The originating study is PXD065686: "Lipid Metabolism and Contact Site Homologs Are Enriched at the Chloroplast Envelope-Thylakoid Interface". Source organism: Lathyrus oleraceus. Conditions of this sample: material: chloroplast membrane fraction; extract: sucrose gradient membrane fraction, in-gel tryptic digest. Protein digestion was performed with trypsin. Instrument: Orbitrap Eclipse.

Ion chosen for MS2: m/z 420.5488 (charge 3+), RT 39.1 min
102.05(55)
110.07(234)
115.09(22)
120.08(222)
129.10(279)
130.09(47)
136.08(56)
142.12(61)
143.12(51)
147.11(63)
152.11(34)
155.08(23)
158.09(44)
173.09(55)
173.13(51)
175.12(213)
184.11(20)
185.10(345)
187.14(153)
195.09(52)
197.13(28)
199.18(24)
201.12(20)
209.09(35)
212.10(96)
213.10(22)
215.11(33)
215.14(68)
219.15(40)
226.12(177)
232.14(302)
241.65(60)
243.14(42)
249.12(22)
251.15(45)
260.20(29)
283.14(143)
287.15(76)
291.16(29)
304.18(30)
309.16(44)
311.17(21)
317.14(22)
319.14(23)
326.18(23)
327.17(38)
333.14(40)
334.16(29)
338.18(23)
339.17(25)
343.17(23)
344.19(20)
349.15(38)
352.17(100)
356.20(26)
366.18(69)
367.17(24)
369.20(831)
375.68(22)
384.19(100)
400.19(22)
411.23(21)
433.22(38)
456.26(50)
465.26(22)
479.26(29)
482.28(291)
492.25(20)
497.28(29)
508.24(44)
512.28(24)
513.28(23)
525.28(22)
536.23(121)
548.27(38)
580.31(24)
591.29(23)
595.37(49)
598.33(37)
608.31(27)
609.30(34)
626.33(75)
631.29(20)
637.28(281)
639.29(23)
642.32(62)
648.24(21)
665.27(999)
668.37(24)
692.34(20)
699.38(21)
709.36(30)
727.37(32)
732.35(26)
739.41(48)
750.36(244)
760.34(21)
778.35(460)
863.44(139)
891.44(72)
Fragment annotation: y1 +R (175.12) | y2 +G (232.14) | y3 +H (369.20) | y3^2 (185.10) | y4 +I (482.28) | y4^2 (241.65) | y5 +L (595.37) | b2 +FR (304.18) | b3 +E (433.22) | b4 +C (536.23) | b5 +E (665.27) | b5^2 (333.14) | b6 +L (778.35) | b7 +I (891.44) | y1-NH3 (158.09) | y2-NH3 (215.11) | y3-NH3 (352.17) | y4-NH3 (465.26) | y9-NH3^2 (548.27) | b2-NH3 (287.15) | b5-NH3 (648.24) | b6-H2O (760.34) | a5 (637.28) | a6 (750.36) | a7 (863.44) | internal HG (195.09) | internal IH (251.15) | immonium E (102.05) | immonium H (110.07) | immonium F (120.08)
Best hit: FRECELIHGR (prob. 99%)
PTMs: none | Elemental formula: C54H86N18O15S | Backbone bonds with an ion: 8 of 9 | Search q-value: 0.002 | Precursor neutral mass: 1258.625 Da | Stretches of unproven order: F1-R2